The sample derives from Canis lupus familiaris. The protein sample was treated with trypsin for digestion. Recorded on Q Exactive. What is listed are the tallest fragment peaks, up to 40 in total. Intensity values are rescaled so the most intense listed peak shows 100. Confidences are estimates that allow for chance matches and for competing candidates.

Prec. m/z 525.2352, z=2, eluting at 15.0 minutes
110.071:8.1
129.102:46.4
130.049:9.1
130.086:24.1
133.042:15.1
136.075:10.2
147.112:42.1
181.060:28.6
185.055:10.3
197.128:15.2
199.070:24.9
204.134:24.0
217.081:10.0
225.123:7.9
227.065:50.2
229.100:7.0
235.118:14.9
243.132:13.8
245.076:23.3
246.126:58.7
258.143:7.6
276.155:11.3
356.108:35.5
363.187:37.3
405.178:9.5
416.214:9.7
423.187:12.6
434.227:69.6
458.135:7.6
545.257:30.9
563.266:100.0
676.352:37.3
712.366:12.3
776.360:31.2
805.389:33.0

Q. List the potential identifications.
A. EDELEASEK (high, 99%)

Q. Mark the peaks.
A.
563.266	y5
434.227	y4
227.065	b2-H2O
129.102	y1-H2O
147.112	y1
363.187	y3
676.352	y6
356.108	b3-H2O
805.389	y7
545.257	y5-H2O
130.086	y1-NH3
245.076	b2
243.132	internal-EL
276.155	y2
217.081	a2
416.214	y4-H2O
225.123	internal-EL-H2O
258.143	y2-H2O